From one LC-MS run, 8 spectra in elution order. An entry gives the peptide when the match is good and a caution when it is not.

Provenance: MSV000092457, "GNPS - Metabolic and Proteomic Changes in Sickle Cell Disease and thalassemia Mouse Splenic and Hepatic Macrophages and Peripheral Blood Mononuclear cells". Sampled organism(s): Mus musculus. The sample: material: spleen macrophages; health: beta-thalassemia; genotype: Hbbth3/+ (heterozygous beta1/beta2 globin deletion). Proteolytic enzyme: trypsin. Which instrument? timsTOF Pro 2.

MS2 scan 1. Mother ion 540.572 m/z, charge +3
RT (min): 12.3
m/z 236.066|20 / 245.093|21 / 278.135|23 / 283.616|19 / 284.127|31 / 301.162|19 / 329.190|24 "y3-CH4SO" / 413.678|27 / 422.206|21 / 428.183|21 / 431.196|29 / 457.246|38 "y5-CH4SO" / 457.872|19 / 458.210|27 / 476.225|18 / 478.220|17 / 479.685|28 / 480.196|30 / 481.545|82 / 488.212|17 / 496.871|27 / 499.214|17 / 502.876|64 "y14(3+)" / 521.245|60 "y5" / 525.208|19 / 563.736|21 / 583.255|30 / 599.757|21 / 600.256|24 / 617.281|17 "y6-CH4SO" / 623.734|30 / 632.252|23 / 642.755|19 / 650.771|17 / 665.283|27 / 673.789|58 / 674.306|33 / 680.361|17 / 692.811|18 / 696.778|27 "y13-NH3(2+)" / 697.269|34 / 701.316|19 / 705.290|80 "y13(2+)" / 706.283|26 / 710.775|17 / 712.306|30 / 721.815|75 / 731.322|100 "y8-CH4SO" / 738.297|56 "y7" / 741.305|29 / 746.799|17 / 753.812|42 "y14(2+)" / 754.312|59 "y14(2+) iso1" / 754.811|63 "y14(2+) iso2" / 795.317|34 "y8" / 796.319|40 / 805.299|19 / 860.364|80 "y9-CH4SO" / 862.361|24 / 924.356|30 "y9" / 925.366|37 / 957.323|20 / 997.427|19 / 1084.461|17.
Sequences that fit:
- IPFNSHEGGC[Carbamidomethyl]GAAM[Oxidation]R, probable

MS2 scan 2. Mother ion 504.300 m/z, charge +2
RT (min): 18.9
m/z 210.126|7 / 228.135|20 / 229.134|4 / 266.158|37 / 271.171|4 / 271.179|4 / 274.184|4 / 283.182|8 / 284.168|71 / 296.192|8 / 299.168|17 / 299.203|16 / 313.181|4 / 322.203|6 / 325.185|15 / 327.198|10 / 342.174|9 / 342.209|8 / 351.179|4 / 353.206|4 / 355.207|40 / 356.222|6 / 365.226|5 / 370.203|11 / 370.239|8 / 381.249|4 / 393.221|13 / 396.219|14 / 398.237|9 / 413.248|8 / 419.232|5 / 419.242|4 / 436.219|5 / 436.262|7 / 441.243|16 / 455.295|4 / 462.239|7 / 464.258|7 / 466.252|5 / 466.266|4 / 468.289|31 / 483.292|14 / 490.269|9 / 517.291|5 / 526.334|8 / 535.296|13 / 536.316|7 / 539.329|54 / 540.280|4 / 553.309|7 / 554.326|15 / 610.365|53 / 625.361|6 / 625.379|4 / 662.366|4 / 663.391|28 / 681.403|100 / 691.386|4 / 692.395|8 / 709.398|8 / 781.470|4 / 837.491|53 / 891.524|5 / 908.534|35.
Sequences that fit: no peptide assigned

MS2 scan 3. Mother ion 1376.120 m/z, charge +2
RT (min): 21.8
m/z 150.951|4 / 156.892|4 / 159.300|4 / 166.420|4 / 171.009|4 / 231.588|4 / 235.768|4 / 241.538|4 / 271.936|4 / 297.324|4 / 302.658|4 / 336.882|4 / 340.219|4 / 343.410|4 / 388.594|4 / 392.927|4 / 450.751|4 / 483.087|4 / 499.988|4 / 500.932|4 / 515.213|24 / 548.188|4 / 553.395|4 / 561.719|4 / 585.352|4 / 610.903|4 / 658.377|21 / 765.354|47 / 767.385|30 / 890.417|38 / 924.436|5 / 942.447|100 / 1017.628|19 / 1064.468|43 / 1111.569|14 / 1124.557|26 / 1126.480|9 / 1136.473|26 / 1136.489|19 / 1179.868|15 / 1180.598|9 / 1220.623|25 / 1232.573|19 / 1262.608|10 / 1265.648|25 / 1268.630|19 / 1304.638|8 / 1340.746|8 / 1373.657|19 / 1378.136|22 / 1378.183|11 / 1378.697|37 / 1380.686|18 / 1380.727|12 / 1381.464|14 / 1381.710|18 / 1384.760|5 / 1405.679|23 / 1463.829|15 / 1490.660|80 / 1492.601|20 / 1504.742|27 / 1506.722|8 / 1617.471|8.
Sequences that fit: no confident match

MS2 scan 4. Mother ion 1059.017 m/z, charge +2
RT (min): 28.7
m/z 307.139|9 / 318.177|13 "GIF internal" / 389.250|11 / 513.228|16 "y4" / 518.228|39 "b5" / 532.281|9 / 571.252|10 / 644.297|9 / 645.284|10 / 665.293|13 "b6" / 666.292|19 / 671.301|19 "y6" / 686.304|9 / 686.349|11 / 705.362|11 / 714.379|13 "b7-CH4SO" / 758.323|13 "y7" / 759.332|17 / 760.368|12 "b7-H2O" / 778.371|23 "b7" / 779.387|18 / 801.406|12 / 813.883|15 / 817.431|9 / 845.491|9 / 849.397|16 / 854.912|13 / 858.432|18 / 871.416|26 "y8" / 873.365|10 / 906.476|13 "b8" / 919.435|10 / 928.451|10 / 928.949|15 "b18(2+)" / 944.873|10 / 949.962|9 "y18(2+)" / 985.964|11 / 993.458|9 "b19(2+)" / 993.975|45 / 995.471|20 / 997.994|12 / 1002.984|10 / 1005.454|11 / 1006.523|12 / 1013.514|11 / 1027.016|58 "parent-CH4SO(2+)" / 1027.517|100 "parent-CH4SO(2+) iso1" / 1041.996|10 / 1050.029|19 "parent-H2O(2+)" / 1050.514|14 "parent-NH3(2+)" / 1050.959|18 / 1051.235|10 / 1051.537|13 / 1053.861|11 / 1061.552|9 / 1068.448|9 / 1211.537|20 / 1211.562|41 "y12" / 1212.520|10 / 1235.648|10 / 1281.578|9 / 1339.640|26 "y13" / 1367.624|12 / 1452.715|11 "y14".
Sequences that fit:
- AM[Oxidation]EGIFIKPGADLSTGHDEL, confident

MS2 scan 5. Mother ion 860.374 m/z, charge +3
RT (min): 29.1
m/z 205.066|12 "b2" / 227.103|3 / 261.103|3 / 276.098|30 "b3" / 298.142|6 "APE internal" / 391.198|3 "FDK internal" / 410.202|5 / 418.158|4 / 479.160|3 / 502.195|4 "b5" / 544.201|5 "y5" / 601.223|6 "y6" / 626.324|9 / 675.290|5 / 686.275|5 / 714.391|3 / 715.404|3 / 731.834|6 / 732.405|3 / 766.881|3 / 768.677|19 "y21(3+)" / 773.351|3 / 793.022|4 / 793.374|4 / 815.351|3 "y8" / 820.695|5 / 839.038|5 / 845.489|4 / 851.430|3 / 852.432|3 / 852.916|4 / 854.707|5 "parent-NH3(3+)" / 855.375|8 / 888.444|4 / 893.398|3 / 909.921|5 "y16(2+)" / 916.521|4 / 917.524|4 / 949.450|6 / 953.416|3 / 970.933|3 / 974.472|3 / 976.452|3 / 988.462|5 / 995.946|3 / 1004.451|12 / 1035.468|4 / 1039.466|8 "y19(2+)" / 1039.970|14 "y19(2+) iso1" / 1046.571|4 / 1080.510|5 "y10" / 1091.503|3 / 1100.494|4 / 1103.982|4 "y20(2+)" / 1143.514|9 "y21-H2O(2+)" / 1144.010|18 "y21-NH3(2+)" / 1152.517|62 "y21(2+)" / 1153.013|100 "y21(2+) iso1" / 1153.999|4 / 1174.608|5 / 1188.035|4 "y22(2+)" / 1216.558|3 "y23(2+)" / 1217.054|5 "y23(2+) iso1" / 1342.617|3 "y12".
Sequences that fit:
- M[Oxidation]GAPEAGMAEYLFDKHTLGHGDES, probable

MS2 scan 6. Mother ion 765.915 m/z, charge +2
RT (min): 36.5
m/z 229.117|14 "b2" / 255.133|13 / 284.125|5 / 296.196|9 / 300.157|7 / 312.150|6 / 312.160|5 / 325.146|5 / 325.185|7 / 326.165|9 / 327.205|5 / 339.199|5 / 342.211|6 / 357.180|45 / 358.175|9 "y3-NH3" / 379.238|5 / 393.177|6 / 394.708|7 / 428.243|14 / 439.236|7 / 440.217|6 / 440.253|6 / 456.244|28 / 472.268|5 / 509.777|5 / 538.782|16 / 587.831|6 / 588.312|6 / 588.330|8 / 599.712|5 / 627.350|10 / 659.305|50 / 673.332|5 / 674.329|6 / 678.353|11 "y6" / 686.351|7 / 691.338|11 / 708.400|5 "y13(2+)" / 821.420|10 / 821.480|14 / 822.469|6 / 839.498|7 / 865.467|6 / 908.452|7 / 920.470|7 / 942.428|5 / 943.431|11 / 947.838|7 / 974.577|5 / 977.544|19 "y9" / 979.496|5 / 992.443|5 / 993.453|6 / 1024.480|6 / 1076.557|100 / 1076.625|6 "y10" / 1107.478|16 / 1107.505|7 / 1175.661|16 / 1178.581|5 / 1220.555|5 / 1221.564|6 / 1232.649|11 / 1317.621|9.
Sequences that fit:
- DLEPVLSVGVFNNK, likely
Probably co-isolated: AEVGVPAEFGIWTR, 2+, precursor 766.39. Ions: 300.157 is b3, 357.180 is b4, 456.244 is b5, 979.496 is y8, 1076.557 is y9, 1232.649 is y11

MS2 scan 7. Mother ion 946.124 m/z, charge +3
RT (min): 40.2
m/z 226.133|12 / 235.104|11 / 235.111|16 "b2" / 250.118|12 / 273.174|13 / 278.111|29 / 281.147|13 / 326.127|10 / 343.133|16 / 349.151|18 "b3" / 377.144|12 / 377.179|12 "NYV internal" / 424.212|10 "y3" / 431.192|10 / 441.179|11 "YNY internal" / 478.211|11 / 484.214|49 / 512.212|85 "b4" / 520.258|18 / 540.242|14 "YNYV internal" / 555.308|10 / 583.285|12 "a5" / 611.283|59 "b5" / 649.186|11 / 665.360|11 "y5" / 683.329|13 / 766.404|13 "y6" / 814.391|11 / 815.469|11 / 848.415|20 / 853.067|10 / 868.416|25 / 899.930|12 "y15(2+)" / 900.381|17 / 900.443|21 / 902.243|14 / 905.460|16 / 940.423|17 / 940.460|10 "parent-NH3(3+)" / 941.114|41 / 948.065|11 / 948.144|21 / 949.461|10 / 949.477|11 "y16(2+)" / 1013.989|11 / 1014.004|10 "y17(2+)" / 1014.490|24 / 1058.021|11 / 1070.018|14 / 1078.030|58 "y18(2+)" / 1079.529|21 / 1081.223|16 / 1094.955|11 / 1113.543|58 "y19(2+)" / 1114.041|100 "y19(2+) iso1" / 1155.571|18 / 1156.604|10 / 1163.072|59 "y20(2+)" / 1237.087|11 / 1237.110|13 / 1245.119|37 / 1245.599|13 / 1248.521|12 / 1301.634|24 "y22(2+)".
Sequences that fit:
- AYNYVAQEVDGYHAFQTLTQIYNK, probable

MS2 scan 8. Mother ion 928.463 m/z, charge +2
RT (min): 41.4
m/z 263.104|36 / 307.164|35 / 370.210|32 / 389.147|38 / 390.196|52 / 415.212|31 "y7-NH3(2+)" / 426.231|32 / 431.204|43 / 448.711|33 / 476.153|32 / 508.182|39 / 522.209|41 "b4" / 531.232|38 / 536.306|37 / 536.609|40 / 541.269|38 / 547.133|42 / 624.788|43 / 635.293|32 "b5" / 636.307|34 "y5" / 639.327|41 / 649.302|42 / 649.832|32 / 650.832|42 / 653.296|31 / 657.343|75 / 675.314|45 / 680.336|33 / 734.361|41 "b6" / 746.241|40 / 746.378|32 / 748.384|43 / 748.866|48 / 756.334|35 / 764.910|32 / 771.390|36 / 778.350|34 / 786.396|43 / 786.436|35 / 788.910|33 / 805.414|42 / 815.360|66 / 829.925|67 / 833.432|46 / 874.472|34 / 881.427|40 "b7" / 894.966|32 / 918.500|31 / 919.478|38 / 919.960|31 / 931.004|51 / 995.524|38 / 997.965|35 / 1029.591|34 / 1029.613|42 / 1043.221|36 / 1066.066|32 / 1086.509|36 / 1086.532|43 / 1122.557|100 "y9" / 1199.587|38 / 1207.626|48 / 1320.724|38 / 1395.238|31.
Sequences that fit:
- [Gln->pyro-Glu]-QHLC[Carbamidomethyl]LVFEPLSM[Oxidation]NLR, probable